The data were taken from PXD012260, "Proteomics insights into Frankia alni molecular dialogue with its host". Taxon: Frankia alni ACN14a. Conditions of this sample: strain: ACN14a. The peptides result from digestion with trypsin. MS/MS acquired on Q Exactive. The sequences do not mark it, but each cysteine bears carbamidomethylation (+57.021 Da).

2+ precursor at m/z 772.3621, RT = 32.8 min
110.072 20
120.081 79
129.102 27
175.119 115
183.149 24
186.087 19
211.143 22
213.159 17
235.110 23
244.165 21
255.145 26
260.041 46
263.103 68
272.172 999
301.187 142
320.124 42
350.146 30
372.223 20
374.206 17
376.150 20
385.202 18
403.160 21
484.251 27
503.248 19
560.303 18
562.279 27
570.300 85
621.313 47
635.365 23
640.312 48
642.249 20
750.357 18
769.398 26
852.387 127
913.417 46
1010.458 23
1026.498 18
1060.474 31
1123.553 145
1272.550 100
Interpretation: FDGTPLYEHPDPR, probability 0.99
Theoretical neutral mass: 1542.7103 Da
From protein: 1,4-alpha-glucan branching enzyme GlgB (glgB, Q0RDE2)
Protein positions: 432-444
Observed mass: 1542.710 Da
Order not shown by the fragments: F1-D2, P10-D11
Peak labels: y1 at 175.12, y2 at 272.17, y4 at 484.25, y5 at 621.31, y6 at 750.36, y7 at 913.42, y8 at 1026.50, y9 at 1123.55, y9^2+ at 562.28, b2 at 263.10, b3 at 320.12, b9 at 1060.47, b11 at 1272.55, y2-NH3 at 255.15, b4-H2O at 403.16, a2 at 235.11, int PL-CO at 183.15, int PL at 211.14, int HPD at 350.15, int PLY at 374.21, int PLYE at 503.25, int PLYEH at 640.31, imm H at 110.07, imm F at 120.08